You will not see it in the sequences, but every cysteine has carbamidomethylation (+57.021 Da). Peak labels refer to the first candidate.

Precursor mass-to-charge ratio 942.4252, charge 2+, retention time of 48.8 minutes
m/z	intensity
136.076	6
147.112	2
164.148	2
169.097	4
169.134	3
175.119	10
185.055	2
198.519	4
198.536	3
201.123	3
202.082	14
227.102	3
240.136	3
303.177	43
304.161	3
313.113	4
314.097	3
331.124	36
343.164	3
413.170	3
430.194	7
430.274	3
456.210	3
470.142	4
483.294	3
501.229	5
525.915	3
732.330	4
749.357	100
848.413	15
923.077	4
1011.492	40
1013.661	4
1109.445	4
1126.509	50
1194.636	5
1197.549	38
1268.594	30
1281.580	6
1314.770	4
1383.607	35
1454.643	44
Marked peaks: y1+ +R at 175.119, y2+ +Q at 303.177, y6+ at 749.357, y7+ +V at 848.413, y8+ +Y at 1011.492, y9+ +D at 1126.509, y10+ +A at 1197.549, y11+ +A at 1268.594, y12+ +D at 1383.607, y13+ +A at 1454.643, b2+ +SN at 202.082, b3+ +E at 331.124, b4+ +V at 430.194, b5+ +A at 501.229, y6-NH3+ at 732.330, b2-NH3+ at 185.055, b3-H2O+ at 313.113, b3-NH3+ at 314.097, b4-NH3+ at 413.170, internal PA at 169.097, immonium Y at 136.076
Peptide call: SNEVADAADYVPAYDQR
Est. probability: 0.99
Other candidates: n/a
Theoretical neutral mass: 1882.8333 Da
Error: +1.3 ppm
Share of listed intensity explained: 87%
Cleavages seen: 12 of 16
Protein: C-CAP/cofactor C-like domain-containing protein (SMACR_03695, A0A8S9A1S2)
Residues: 59-75
Protein's organism: Sordaria macrospora

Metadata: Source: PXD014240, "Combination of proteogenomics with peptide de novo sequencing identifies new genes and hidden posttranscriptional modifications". Biological source: Sordaria macrospora. Sample conditions: strain: R19027 (wild type); genotype: wild type; genome: PRJNA391581; material: mycelium; time: 7 days; medium: BMM liquid medium; method: trypsin digestion, pH 8. The proteins had been digested by trypsin.